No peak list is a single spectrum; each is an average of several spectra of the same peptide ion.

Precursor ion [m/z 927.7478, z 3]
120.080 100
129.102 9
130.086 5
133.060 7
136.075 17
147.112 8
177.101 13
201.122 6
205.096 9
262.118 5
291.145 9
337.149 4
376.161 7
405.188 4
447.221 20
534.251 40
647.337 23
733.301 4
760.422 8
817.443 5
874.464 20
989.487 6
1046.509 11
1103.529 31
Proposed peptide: GSFGGGGFGGGGFGGGFGGGFGGDGGLLSGNEK (90%)
Monoisotopic mass: 2780.2215 Da
Explained intensity: 86%
Source protein: Keratin, type I cytoskeletal 10 (KRT10, P13645)
Residues: 115-147
Taxon: Homo sapiens
Order taken from the database: G1-F21, G30-E32
Matched peaks:
120.08 → immonium F
129.10 → y1-H2O+
130.09 → y1-NH3+
147.11 → y1+
177.10 → FG-CO internal
201.12 → LS internal
205.10 → FG internal
262.12 → FGG internal
447.22 → y4+
534.25 → y5+
647.34 → y6+
760.42 → y7+
817.44 → y8+
874.46 → y9+
989.49 → y10+
1046.51 → y11+
1103.53 → y12+

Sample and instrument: Source organism: Homo sapiens. Dissociation method: HCD.